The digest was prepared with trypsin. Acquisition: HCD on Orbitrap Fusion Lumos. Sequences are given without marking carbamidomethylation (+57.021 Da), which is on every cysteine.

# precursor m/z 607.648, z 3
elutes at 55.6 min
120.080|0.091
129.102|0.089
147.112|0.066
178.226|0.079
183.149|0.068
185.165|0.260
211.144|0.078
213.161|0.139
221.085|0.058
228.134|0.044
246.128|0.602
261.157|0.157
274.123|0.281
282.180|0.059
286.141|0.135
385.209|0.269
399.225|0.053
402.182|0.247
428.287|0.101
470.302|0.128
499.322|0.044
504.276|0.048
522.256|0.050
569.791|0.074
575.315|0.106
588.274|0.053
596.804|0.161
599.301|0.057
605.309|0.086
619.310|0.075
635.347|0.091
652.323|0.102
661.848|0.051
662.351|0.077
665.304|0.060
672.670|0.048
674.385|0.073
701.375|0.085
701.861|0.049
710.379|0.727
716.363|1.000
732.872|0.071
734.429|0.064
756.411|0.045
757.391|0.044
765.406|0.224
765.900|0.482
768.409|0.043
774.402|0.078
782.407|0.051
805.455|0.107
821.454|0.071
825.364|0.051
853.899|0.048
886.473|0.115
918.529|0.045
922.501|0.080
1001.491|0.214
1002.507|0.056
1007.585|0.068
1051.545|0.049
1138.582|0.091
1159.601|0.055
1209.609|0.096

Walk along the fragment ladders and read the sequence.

Precursor (3+) at m/z 607.648: neutral mass 1819.922 Da.

The y ladder begins at 19.018 (water plus a proton) and is read from the C-terminus:
y1 147.112: +128.094 = K
y2 261.157: +114.045 = N
y4 504.276: +243.119 = a gap, perhaps D + K, or G + W, or R + S
y5 575.315: +71.039 = A
y6 674.385: +99.070 = V
y7 821.454: +147.069 = F
y8 922.501: +101.047 = T
y9 1051.545: +129.044 = E
y10 1138.582: +87.037 = S
y11 1209.609: +71.027 = A
Delta (MH+ - last y): 611.32 = residues not identified by this step

b ladder from the N-terminus, baseline proton = 1.007:
b2 274.123: +273.116 = a gap, perhaps C(+57.02) + L/I, or S + W
b3 402.182: +128.059 = Q

The complement of y 1209.609 lies 210.15 from b 402.182: a gap, perhaps L/I + P

From these steps alone: [273.116]Q[210.15]ASETFVA[243.119]NK.

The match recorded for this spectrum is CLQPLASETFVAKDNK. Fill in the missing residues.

The gap of 273.116 is C[Carbamidomethyl]L, calculated 273.115.
The gap of 210.15 is PL, calculated 210.137.
The gap of 243.119 is KD, calculated 243.122.
Calculated mass 1819.914 Da; observed 1819.922 Da.

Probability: 99%
Peak identities:
- 147.112: y1
- 261.157: y2
- 504.276: y4
- 575.315: y5
- 674.385: y6
- 821.454: y7
- 922.501: y8
- 1051.545: y9
- 1138.582: y10
- 569.791: y10^2+
- 1209.609: y11
- 605.309: y11^2+
- 661.848: y12^2+
- 710.379: y13^2+
- 774.402: y14^2+
- 274.123: b2
- 402.182: b3
- 129.102: y1-H2O
- 596.804: y11-NH3^2+
- 701.375: y13-H2O^2+
- 701.861: y13-NH3^2+
- 765.406: y14-H2O^2+
- 765.900: y14-NH3^2+
- 246.128: a2
- 183.149: int. PL-CO
- 211.144: int. PL
- 282.180: int. PLA
- 599.301: int. PLASET
- 120.080: Imm-F
- 662.351: y12^2+ isotope